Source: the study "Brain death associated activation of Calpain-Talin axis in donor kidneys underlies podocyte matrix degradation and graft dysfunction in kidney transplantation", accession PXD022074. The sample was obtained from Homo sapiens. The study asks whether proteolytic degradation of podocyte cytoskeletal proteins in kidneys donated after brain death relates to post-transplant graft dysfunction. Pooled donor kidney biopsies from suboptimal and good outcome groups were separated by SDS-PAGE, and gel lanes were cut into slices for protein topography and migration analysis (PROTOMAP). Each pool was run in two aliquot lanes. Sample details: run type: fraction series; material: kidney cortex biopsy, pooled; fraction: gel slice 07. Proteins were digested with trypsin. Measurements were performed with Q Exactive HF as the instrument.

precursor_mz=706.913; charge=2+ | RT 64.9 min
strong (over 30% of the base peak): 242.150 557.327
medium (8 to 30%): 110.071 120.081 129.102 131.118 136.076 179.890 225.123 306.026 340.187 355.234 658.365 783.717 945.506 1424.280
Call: LQLLTWTPLEAK (90%)
Modified residues: none
Elemental formula: C67H109N15O18
Theoretical neutral mass: 1411.8075 Da
Backbone bonds with an ion: 4 of 11
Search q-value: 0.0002
Protein: PAX3- and PAX7-binding protein 1 (PAXBP1, Q9Y5B6)
Protein's organism: Homo sapiens
Measured neutral mass: 1411.811 Da
Annotated peaks: 557.327 (y5), 945.506 (y8), 242.150 (b2), 355.234 (b3), 129.102 (y1-H2O), 225.123 (b2-NH3), 340.187 (PLE internal)